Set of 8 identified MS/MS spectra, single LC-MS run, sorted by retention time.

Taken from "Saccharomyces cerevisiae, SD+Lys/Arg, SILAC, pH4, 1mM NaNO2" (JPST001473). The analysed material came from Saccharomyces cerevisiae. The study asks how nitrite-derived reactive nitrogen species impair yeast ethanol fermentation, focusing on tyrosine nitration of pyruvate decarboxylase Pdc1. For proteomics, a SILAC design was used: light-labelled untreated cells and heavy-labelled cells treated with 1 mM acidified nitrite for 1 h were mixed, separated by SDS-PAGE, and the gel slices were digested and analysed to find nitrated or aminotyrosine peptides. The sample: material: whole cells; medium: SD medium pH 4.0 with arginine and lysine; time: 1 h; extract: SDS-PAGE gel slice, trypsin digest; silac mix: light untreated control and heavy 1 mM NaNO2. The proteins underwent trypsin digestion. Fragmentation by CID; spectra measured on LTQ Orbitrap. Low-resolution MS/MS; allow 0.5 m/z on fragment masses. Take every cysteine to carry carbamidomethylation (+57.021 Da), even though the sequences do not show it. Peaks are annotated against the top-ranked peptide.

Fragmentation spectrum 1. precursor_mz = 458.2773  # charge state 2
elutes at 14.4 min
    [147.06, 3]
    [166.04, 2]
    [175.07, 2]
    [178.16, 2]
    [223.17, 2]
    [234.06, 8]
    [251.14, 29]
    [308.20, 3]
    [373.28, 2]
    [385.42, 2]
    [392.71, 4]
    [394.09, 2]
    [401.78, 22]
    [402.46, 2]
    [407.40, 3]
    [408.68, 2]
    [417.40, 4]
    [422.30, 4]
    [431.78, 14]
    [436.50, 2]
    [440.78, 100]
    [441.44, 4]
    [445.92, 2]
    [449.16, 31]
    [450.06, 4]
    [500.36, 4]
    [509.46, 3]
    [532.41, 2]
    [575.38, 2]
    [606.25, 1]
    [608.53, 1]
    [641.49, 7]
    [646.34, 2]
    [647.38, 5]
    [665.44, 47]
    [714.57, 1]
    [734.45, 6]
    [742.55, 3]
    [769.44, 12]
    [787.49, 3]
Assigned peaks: 665.44: y6, 449.16: precursor-H2O++, 251.14: b2, 401.78: y7++, 769.44: b7, 641.49: b6, 647.38: y6-H2O, 422.30: y3, 147.06: y1, 509.46: y4, 407.40: b4, 308.20: b3, 223.17: a2
Shortlist:
1. LHGVSFKK, probability 99%
Mods: none; Calculated monoisotopic mass: 914.5338 Da; Share of listed intensity explained: 48%; Neutral mass: 914.540 Da; Residues the ladder does not order: none

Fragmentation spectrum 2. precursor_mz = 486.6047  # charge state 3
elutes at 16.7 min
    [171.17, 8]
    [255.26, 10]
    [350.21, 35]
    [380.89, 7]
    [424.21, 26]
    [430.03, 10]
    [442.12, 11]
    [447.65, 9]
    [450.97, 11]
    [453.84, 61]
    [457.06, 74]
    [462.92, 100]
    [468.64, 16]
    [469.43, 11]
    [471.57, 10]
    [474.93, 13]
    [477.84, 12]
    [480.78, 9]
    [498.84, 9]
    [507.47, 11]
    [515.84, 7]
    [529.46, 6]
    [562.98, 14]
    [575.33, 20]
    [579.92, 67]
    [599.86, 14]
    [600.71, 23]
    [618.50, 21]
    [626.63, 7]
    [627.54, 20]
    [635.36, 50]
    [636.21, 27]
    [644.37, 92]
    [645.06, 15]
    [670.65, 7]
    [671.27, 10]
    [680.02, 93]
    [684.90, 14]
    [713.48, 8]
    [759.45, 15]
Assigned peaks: 680.02: y12++, 644.37: y11++, 457.06: b12+++, 579.92: y10++, 453.84: y12+++, 350.21: b6++, 618.50: b11-H2O++, 575.33: y5, 627.54: b11++, 759.45: y7, 562.98: b10++, 684.90: b12++, 442.12: b8++, 430.03: y11+++, 480.78: precursor-H2O+++, 498.84: b9++, 171.17: b2, 515.84: y9++
Shortlist:
1. VAEKRDALLKEDA, probability 99%
Mods: none; Calculated monoisotopic mass: 1456.7886 Da; Share of listed intensity explained: 59%; Neutral mass: 1456.792 Da; Residues the ladder does not order: R5-D6, A7-L8

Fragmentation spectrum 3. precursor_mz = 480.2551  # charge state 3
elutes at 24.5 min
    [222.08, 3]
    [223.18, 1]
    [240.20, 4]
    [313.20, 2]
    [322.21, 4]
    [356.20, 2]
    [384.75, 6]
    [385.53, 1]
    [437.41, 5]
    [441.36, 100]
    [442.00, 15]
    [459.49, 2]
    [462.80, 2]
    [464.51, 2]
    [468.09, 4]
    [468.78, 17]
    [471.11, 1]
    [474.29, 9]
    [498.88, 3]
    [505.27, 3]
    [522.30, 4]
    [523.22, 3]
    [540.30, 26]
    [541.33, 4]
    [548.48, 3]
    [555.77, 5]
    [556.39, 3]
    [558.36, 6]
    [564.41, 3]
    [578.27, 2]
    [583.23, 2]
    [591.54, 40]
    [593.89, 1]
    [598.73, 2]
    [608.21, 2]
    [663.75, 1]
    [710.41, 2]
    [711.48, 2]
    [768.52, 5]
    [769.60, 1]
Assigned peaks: 441.36: y7++, 591.54: y10++, 540.30: b5-H2O, 474.29: precursor-H2O+++, 558.36: b5, 384.75: y6++, 768.52: y6, 555.77: y9++, 240.20: b2-H2O, 322.21: y2, 498.88: y8++, 564.41: y4, 769.60: y6 iso1
Shortlist:
1. EKANDIGFNKFR, probability 99%
Mods: none; Calculated monoisotopic mass: 1437.7365 Da; Share of listed intensity explained: 70%; Neutral mass: 1437.743 Da; Residues the ladder does not order: E1-K2, G7-F8, N9-K10, F11-R12

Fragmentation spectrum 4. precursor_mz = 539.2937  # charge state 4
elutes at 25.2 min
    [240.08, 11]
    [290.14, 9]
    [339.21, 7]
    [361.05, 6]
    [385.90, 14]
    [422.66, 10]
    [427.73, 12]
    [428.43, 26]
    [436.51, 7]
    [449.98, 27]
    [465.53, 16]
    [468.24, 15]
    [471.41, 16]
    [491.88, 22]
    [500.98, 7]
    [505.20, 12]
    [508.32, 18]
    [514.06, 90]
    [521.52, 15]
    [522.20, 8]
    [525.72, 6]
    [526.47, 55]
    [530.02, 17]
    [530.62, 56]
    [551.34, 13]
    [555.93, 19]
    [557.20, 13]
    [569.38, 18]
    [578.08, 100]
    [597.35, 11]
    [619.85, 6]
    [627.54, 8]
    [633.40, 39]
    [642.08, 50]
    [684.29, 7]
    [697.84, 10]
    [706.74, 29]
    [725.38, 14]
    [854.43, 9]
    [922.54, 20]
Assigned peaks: 578.08: y9++, 514.06: y8++, 642.08: y10++, 633.40: y15+++, 706.74: y11++, 449.98: y7++, 491.88: b8-H2O++, 555.93: b9-H2O++, 471.41: y11+++, 468.24: b4-H2O, 385.90: y6++ or y9+++, 725.38: b6-H2O, 557.20: y13+++, 240.08: b2-H2O, 597.35: b5-H2O, 854.43: b7-H2O, 436.51: b7++, 500.98: b8++, 339.21: b3-H2O, 619.85: b10-H2O++
Shortlist:
1. EKVEEQEQQQQQIIKIR, probability 99%
Mods: none; Calculated monoisotopic mass: 2153.1440 Da; Share of listed intensity explained: 60%; Neutral mass: 2153.146 Da; Residues the ladder does not order: E1-K2, V3-E4, E5-Q6, Q11-R17

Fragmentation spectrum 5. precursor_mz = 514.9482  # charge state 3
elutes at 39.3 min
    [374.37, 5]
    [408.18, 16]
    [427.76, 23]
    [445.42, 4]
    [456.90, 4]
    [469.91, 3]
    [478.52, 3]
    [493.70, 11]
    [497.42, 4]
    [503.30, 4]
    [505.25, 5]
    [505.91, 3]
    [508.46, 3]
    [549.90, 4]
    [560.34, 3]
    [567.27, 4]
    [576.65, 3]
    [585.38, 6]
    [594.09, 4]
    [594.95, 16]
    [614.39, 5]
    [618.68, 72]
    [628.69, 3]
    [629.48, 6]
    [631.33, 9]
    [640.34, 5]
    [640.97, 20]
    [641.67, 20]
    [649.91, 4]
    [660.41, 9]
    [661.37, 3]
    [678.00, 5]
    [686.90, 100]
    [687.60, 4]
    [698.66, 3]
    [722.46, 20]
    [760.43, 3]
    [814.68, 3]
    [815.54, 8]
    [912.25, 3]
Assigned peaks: 686.90: y13++, 722.46: y14++, 631.33: y6, 629.48: y12++, 374.37: y4, 594.09: y11++, 445.42: y5, 549.90: b10++, 760.43: y7
Shortlist:
1. VADAKQLGEWAGLGK, probability 99%
Mods: none; Calculated monoisotopic mass: 1541.8202 Da; Share of listed intensity explained: 36%; Neutral mass: 1541.823 Da; Residues the ladder does not order: K5-G8, G12-K15

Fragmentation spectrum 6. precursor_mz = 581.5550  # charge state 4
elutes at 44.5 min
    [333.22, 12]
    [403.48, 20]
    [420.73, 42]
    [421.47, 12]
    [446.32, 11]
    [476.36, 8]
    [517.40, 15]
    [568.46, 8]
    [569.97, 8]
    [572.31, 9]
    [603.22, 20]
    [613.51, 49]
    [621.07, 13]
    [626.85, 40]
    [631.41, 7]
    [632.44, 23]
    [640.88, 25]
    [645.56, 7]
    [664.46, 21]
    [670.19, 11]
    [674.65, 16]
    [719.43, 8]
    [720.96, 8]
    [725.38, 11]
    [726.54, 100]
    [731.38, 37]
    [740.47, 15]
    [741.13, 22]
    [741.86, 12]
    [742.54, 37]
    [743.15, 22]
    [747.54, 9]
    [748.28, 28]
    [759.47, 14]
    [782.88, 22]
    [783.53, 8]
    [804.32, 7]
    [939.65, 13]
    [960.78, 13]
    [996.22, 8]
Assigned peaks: 726.54: b13++, 613.51: b11++, 626.85: b17+++, 782.88: b14++, 603.22: b16+++, 517.40: y4, 759.47: y6, 939.65: b17++, 333.22: y2, 446.32: y3, 996.22: b18++, 645.56: y5
Shortlist:
1. LHM(ox)GTDDVRLAPELNQAIWK, probability 90%
Mods: oxidation on M3; Calculated monoisotopic mass: 2322.1791 Da; Share of listed intensity explained: 40%; Neutral mass: 2322.191 Da; Residues the ladder does not order: L1-A11, P12-E13, W19-K20

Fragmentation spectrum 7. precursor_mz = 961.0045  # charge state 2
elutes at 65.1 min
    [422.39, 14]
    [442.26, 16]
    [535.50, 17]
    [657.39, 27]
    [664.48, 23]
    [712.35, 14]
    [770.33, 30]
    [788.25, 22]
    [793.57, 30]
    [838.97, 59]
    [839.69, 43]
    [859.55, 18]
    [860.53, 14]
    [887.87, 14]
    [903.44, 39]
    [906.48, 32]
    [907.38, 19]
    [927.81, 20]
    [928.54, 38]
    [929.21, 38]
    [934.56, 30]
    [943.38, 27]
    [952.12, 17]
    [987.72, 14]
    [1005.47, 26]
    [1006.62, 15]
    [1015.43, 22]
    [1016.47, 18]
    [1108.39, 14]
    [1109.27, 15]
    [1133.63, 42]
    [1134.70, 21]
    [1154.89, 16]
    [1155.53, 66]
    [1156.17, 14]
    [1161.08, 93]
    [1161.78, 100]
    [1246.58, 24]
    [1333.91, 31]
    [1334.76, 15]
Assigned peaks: 838.97: y14++, 1133.63: y9, 906.48: y7, 1333.91: y11, 793.57: y6, 770.33: b7-H2O, 657.39: b6-H2O, 1005.47: y8, 1246.58: y10, 664.48: y5, 788.25: b7, 1015.43: b9, 1134.70: y9 iso1, 907.38: y7 iso1, 1016.47: b9 iso1, 535.50: y4, 952.12: precursor-H2O++, 442.26: b4-H2O, 1006.62: y8 iso1, 1334.76: y11 iso1, 422.39: y3
Shortlist:
1. (ac)-SDSQQSIKVLEELFQK, probability 99%
Mods: acetylation on the N-terminus; Calculated monoisotopic mass: 1919.9840 Da; Share of listed intensity explained: 45%; Neutral mass: 1919.994 Da; Residues the ladder does not order: S1-D2, S3-Q5, F14-K16

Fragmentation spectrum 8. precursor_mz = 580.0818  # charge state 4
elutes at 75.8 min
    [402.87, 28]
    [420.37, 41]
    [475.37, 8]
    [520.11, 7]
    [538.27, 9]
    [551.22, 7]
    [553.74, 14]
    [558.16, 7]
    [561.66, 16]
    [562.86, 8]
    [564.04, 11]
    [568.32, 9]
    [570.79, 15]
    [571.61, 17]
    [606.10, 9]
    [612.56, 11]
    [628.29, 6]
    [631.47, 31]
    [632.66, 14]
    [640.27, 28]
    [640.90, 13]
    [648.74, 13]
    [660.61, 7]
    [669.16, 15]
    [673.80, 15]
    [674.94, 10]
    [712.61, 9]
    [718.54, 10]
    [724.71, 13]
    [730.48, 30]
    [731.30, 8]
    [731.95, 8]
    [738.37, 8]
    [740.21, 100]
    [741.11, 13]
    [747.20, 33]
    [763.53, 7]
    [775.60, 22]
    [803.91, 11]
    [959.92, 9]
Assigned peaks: 740.21: b14++, 420.37: y8++, 747.20: y14++, 631.47: y6, 730.48: y21+++, 640.27: y18+++, 775.60: b15++, 669.16: y12++, 632.66: y6 iso1, 612.56: y11++, 803.91: y15++, 718.54: y13++, 959.92: y18++, 475.37: y4
Shortlist:
1. KGLTPSQIGVLLRDAHGVTQAR, probability 99%
Mods: none; Calculated monoisotopic mass: 2316.3026 Da; Share of listed intensity explained: 56%; Neutral mass: 2316.298 Da; Residues the ladder does not order: G2-T4, P5-Q7, L12-D14, G17-V18, T19-R22